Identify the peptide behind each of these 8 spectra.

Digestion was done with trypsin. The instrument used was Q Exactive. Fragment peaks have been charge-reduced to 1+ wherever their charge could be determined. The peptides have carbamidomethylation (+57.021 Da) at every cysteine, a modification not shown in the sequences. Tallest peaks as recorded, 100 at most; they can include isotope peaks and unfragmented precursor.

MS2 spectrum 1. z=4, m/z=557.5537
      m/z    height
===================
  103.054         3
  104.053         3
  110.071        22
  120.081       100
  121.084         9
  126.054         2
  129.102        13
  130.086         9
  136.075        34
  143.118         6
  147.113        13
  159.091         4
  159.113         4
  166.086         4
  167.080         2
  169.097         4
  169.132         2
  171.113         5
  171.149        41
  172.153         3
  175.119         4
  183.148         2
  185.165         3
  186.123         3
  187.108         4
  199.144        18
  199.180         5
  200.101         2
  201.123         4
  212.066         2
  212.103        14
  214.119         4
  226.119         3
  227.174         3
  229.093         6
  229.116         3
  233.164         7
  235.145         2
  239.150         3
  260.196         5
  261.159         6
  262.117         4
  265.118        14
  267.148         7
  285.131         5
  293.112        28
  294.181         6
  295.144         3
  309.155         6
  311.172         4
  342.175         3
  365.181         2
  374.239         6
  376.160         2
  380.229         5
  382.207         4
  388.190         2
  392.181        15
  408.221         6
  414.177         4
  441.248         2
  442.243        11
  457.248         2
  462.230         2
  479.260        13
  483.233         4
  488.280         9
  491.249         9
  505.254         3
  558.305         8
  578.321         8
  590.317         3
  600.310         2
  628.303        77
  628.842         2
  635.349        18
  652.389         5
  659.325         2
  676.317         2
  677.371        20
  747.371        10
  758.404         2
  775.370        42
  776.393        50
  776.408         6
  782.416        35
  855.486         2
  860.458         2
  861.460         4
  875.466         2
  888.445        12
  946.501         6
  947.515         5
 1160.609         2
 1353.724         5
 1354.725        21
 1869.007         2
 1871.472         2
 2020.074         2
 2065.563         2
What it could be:
- VVYEVIGNPPNVAVPTHFFK, probability 0.99
Mods: none
Formula: C107H159N25O27
Bonds covered: 10 of 19
Order not fixed by the main ion series: Y3-E4, I6-N8, P10-A13, P15-H17
Peak labels:
110.071,H immonium
120.081,F immonium
121.084,F immonium isotope
129.102,y_1-H2O
130.086,y_1-NH3
136.075,Y immonium
147.113,y_1
171.149,a_2
172.153,a_2 isotope
199.144,b_2
294.181,y_2
309.155,int. NPP
311.172,int. PNV
382.207,int. IGNP
392.181,int. VYE
408.221,int. PPNV
441.248,y_3
479.260,int. PPNVA
483.233,int. PTHF
491.249,b_4
590.317,b_5
628.842,y_11²⁺
677.371,y_12²⁺
758.404,y_6-H2O
776.408,y_6
860.458,y_16-NH3²⁺
875.466,y_7
1353.724,y_12

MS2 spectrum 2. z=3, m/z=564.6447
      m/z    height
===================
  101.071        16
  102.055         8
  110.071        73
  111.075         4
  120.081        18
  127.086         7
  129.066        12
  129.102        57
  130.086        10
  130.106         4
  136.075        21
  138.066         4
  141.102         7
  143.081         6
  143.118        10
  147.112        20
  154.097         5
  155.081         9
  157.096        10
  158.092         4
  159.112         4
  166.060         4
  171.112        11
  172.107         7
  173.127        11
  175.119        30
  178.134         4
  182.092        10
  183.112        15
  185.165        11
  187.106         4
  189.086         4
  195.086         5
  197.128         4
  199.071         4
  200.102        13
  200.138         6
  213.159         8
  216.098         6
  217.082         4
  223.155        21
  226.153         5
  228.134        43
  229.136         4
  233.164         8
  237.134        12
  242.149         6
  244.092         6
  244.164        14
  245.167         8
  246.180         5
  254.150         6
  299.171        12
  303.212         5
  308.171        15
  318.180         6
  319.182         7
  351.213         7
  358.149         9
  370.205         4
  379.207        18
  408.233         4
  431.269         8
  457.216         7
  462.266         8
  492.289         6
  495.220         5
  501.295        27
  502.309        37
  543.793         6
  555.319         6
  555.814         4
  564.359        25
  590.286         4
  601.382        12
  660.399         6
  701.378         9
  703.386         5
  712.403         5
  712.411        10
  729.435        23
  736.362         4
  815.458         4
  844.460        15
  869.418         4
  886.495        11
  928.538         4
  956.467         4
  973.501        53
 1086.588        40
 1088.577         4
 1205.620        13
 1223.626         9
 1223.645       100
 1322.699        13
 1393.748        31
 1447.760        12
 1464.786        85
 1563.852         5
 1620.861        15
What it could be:
- AGVAAVHIEDQVAQKR, probability 0.99
Mods: none
Formula: C72H122N24O23
Bonds covered: 15 of 15
Order not fixed by the main ion series: none
Peak labels:
101.071,a_2
102.055,E immonium
110.071,H immonium
111.075,H immonium isotope
129.066,b_2
129.102,int. GV-CO
130.106,int. GV-CO isotope
143.081,int. AA
143.118,int. VA-CO
157.096,int. GV
158.092,y_1-NH3
171.112,int. VA
172.107,int. AQ-CO
175.119,y_1
200.102,int. AQ
200.138,a_3
216.098,int. DQ-CO
228.134,b_3
229.136,b_3 isotope
237.134,int. VH
242.149,int. VAA
244.092,int. DQ
299.171,b_4
303.212,y_2
308.171,int. AVH
351.213,b_8-H2O²⁺
370.205,b_5
379.207,int. AAVH
431.269,y_3
495.220,int. HIED
502.309,y_4
543.793,y_9²⁺
601.382,y_5
712.411,y_6-NH3
729.435,y_6
844.460,y_7
956.467,y_8-NH3
973.501,y_8
1086.588,y_9
1205.620,y_10-H2O
1223.645,y_10
1322.699,y_11
1393.748,y_12
1447.760,y_13-NH3
1464.786,y_13
1563.852,y_14
1620.861,y_15

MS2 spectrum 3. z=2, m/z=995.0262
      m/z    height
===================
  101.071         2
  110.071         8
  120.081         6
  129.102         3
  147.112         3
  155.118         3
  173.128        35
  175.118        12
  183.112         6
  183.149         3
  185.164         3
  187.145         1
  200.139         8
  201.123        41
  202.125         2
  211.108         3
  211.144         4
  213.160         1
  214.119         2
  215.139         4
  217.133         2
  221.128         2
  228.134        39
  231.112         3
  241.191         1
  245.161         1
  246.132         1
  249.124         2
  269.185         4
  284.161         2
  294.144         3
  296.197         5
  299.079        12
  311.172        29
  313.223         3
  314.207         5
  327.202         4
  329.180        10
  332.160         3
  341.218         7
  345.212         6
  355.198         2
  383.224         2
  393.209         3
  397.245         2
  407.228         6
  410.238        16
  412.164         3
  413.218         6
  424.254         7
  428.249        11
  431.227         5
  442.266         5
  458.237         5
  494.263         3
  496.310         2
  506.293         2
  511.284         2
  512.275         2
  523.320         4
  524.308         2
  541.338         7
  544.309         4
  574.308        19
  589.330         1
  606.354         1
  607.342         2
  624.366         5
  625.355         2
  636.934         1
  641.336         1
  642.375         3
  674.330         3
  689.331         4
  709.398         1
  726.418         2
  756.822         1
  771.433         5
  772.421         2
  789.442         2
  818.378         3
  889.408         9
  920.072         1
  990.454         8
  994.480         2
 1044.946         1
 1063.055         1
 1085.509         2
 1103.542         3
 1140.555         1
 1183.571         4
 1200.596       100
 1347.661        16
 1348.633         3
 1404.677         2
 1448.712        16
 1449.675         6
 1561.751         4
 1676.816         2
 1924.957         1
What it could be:
- TVINLTFPLTAEDYVHR, probability 0.99
Mods: none
Formula: C91H141N23O27
Bonds covered: 13 of 16
Order not fixed by the main ion series: T1-V2, Y14-H16
Peak labels:
110.071,H immonium
120.081,F immonium
173.128,a_2
175.118,y_1
183.112,b_2-H2O
183.149,int. PL-CO
185.164,int. VI-CO
187.145,int. LT-CO
200.139,int. IN-CO
201.123,b_2
202.125,b_2 isotope
211.144,int. PL
213.160,int. VI
215.139,int. LT
221.128,int. TF-CO
228.134,int. IN
231.112,int. TF-H2O
249.124,int. TF
296.197,b_3-H2O
311.172,int. NLT-H2O
314.207,b_3
327.202,int. VIN
329.180,int. NLT
341.218,int. INL
383.224,int. PLTA
410.238,b_4-H2O
428.249,b_4
442.266,int. INLT
523.320,b_5-H2O
524.308,b_5-NH3
541.338,b_5
574.308,y_4
624.366,b_6-H2O
625.355,b_6-NH3
642.375,b_6
674.330,y_11²⁺
689.331,y_5
771.433,b_7-H2O
772.421,b_7-NH3
789.442,b_7
818.378,y_6
889.408,y_7
990.454,y_8
1103.542,y_9
1183.571,y_10-NH3
1200.596,y_10
1347.661,y_11
1448.712,y_12
1561.751,b_14-NH3

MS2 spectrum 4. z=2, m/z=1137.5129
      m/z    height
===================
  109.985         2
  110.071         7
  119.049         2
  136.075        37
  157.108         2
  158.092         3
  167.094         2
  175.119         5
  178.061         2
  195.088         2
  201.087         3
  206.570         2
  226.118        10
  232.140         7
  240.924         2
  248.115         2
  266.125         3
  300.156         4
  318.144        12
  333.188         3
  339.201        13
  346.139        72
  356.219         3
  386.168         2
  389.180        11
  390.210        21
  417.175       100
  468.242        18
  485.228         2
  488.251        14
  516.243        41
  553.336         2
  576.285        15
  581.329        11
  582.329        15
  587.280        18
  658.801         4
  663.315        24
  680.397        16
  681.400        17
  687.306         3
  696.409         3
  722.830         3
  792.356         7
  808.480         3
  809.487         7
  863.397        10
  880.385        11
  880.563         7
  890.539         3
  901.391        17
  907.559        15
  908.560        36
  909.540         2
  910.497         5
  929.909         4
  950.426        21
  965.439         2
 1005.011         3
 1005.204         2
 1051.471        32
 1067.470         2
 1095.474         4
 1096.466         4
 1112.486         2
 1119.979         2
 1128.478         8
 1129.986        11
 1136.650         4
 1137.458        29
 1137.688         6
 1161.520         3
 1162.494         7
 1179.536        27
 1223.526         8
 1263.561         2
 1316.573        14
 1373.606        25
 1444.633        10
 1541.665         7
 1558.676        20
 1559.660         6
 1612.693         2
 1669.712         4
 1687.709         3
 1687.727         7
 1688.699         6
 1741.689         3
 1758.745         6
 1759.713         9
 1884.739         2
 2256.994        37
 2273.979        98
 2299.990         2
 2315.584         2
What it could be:
- (-17.03)-QAYAVAENAGHQTSAESWGTGR, probability 0.99
Mods: cyclisation to pyroglutamate on the N-terminus
Formula: C96H140N30O35
Bonds covered: 19 of 21
Order not fixed by the main ion series: Q1-Y3
Peak labels:
110.071,H immonium
136.075,Y immonium
157.108,y_1-H2O
158.092,y_1-NH3
175.119,y_1
195.088,int. GH
201.087,int. AE
232.140,y_2
266.125,int. HQ
300.156,int. VAE
318.144,a_3
333.188,y_3
346.139,b_3
389.180,a_4
390.210,y_4
417.175,b_4
516.243,b_5
576.285,y_5
587.280,b_6
658.801,y_12²⁺
663.315,y_6
687.306,y_13²⁺
722.830,y_14²⁺
792.356,y_7
863.397,y_8
901.391,b_9
950.426,y_9
1051.471,y_10
1095.474,b_11
1128.478,prec-H2O²⁺
1161.520,y_11-H2O
1162.494,y_11-NH3
1179.536,y_11
1223.526,b_12
1316.573,y_12
1373.606,y_13
1444.633,y_14
1541.665,y_15-NH3
1558.676,y_15
1669.712,y_16-H2O
1687.727,y_16
1758.745,y_17

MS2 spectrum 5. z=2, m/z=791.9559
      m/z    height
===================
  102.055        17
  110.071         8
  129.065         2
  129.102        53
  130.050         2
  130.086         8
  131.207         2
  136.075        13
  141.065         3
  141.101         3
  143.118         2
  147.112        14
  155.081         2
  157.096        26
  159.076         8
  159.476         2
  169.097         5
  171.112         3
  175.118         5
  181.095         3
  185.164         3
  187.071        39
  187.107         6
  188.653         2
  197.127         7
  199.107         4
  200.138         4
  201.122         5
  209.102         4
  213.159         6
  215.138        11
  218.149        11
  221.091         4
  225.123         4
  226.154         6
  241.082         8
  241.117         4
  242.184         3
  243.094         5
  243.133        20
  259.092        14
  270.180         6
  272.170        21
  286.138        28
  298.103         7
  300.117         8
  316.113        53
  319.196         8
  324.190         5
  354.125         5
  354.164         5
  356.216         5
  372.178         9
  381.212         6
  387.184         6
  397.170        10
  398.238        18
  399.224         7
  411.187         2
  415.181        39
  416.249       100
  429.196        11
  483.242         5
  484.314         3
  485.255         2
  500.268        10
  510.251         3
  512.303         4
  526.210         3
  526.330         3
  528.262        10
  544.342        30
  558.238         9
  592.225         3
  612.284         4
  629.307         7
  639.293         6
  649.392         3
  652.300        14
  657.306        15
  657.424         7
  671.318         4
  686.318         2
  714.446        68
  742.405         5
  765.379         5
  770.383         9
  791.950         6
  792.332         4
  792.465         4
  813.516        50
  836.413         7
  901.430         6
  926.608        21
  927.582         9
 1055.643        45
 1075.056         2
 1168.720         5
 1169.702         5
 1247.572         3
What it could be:
- VGEEIEIVGIKPTAK, probability 0.99
Mods: none
Formula: C71H123N17O23
Bonds covered: 13 of 14
Order not fixed by the main ion series: V1-G2
Peak labels:
102.055,E immonium
129.102,a_2
130.086,y_1-NH3
143.118,int. GI-CO
147.112,y_1
157.096,b_2
159.076,int. GE-CO
171.112,int. GI
181.095,int. PT-H2O
185.164,int. IV-CO
187.071,int. GE
199.107,int. PT
200.138,y_2-H2O
201.122,y_2-NH3
213.159,int. IV
215.138,int. EI-CO
218.149,y_2
225.123,int. EI-H2O
226.154,int. KP
241.082,int. EE-H2O
242.184,int. IK
243.133,int. EI
259.092,int. EE
270.180,int. IVG
286.138,b_3
298.103,int. GEE-H2O
316.113,int. GEE
319.196,y_3
354.164,int. EEI-H2O
356.216,int. IEI
372.178,int. EEI
387.184,a_4
397.170,b_4-H2O
398.238,y_4-H2O
399.224,y_4-NH3
415.181,b_4
416.249,y_4
429.196,int. GEEI
485.255,int. EIEI
500.268,a_5
510.251,b_5-H2O
526.330,y_5-H2O
528.262,b_5
544.342,y_5
629.307,a_6
639.293,b_6-H2O
649.392,y_12²⁺
657.306,b_6
657.424,y_6
714.446,y_7
770.383,b_7
791.950,prec²⁺
813.516,y_8
926.608,y_9
1055.643,y_10
1168.720,y_11

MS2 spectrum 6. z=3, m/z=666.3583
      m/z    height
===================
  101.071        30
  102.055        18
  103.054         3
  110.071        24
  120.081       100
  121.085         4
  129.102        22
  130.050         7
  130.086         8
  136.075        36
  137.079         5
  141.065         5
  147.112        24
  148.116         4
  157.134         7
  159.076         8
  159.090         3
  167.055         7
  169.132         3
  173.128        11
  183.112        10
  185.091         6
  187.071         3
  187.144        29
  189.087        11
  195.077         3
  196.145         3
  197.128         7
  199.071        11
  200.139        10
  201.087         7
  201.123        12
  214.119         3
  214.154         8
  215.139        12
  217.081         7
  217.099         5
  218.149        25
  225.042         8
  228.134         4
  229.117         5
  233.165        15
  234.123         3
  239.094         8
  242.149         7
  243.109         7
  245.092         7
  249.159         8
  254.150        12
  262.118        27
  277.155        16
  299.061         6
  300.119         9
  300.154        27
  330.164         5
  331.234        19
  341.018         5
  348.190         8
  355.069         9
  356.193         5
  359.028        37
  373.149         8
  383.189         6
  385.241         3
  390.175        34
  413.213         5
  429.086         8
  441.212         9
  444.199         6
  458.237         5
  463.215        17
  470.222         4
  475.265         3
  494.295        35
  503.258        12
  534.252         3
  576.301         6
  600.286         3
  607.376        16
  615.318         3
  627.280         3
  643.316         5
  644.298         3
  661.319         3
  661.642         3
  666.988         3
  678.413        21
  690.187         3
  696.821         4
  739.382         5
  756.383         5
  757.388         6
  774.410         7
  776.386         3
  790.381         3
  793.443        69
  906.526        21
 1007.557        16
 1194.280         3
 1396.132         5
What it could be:
- FNQIGTLSETLDAIYLAK, probability 0.99
Mods: none
Formula: C91H145N21O29
Bonds covered: 13 of 17
Order not fixed by the main ion series: F1-N2, G5-T6, S8-T10
Peak labels:
101.071,Q immonium
102.055,E immonium
120.081,F immonium
121.085,F immonium isotope
129.102,y_1-H2O
130.086,y_1-NH3
136.075,Y immonium
137.079,Y immonium isotope
141.065,int. GT-H2O
147.112,y_1
148.116,y_1 isotope
159.076,int. GT
187.071,int. DA
187.144,int. TL-CO
189.087,int. SE-CO
197.128,int. TL-H2O
199.071,int. SE-H2O
200.139,y_2-H2O
201.123,y_2-NH3
214.154,int. QI-CO
215.139,int. TL
217.081,int. SE
218.149,y_2
229.117,int. LD
234.123,a_2
242.149,int. QI
243.109,int. NQ
245.092,b_2-NH3
249.159,int. IY-CO
262.118,b_2
277.155,int. IY
300.154,int. LDA
330.164,int. LSE
331.234,y_3
348.190,int. AIY
356.193,int. NQI
373.149,b_3-NH3
385.241,int. IGTL
390.175,b_3
413.213,int. NQIG
463.215,int. DAIY
475.265,a_4
494.295,y_4
503.258,b_4
607.376,y_5
643.316,b_6-H2O
644.298,b_6-NH3
661.319,b_6
678.413,y_6
739.382,y_14-NH3²⁺
757.388,b_7-NH3
774.410,b_7
793.443,y_7
906.526,y_8

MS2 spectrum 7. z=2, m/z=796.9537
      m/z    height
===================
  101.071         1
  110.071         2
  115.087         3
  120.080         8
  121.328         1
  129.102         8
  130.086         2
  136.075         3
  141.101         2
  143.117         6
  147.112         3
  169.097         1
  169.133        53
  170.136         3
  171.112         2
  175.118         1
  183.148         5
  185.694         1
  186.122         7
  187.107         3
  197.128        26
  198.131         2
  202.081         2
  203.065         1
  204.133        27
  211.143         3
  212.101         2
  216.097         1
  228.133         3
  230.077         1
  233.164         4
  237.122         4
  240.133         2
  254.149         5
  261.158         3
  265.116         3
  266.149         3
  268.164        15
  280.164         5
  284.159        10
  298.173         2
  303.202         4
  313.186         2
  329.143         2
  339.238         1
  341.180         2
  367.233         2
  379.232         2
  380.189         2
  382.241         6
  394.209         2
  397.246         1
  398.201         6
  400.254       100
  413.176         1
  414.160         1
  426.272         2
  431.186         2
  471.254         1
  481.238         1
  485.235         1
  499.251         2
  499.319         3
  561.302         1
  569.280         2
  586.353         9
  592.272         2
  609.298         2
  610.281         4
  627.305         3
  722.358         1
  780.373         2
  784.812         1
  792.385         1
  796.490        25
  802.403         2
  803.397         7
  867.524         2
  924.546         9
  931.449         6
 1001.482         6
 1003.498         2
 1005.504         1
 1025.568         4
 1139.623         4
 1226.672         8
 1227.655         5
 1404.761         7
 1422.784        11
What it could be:
- GLPVSNTGAPISVPVGK, probability 0.99
Mods: none
Formula: C71H121N19O22
Bonds covered: 11 of 16
Order not fixed by the main ion series: G1-L2, S5-T7, A9-I11
Peak labels:
129.102,y_1-H2O
130.086,y_1-NH3
141.101,int. AP-CO
143.117,a_2
147.112,y_1
169.097,int. AP
169.133,int. PV-CO
170.136,int. PV-CO isotope
171.112,b_2
183.148,int. LP-CO
186.122,y_2-H2O
187.107,y_2-NH3
197.128,int. PV
198.131,int. PV isotope
202.081,int. SN
204.133,y_2
211.143,int. LP
216.097,int. NT
254.149,int. PVG
266.149,int. PVS-H2O
268.164,b_3
280.164,int. PIS-H2O
284.159,int. PVS
298.173,int. PIS
303.202,y_3
339.238,a_4
367.233,b_4
382.241,y_4-H2O
398.201,int. PVSN
400.254,y_4
499.251,int. PVSNT
499.319,y_5
586.353,y_6
867.524,y_9
924.546,y_10
1226.672,y_13
1422.784,y_15

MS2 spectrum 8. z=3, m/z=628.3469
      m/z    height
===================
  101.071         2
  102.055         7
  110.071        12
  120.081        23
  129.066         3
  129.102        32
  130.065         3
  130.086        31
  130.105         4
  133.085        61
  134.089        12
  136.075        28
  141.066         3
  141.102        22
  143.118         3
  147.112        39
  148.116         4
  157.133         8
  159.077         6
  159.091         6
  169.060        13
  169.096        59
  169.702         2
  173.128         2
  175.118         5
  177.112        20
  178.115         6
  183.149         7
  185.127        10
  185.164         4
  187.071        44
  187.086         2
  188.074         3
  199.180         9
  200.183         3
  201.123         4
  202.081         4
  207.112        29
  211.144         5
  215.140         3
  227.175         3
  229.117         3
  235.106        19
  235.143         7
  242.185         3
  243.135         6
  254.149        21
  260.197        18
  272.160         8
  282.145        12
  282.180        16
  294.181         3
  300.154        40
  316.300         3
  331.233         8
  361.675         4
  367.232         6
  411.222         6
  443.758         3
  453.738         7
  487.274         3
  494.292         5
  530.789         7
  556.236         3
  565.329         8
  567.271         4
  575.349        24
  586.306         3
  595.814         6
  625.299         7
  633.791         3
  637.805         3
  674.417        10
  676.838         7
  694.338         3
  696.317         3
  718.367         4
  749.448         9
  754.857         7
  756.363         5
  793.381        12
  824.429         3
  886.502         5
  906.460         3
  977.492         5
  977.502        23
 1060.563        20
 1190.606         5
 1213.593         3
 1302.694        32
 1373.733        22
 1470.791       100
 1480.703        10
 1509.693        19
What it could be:
- EGIIPALESSHAIAYALK, probability 0.99
Mods: none
Formula: C86H139N21O26
Bonds covered: 14 of 17
Order not fixed by the main ion series: E1-G2, L7-E8, A12-I13
Peak labels:
102.055,a_1
110.071,H immonium
129.102,y_1-H2O
130.086,y_1-NH3
130.105,y_1-H2O isotope
136.075,Y immonium
141.102,int. PA-CO
147.112,y_1
148.116,y_1 isotope
157.133,int. AL-CO
159.077,a_2
169.060,b_2-H2O
169.096,int. PA
183.149,int. IP-CO
185.127,int. AL
187.071,b_2
188.074,b_2 isotope
199.180,int. II-CO
200.183,int. II-CO isotope
207.112,int. AY-CO
211.144,int. IP
227.175,int. II
235.106,int. AY
242.185,y_2-H2O
243.135,int. LE
260.197,y_2
272.160,a_3
282.145,b_3-H2O
282.180,int. IPA
300.154,b_3
331.233,y_3
411.222,int. PALE
443.758,y_8²⁺
487.274,y_9²⁺
494.292,y_4
530.789,y_10²⁺
565.329,y_5
586.306,y_11-H2O²⁺
749.448,y_7
886.502,y_8
1060.563,y_10
1302.694,y_12
1373.733,y_13
1470.791,y_14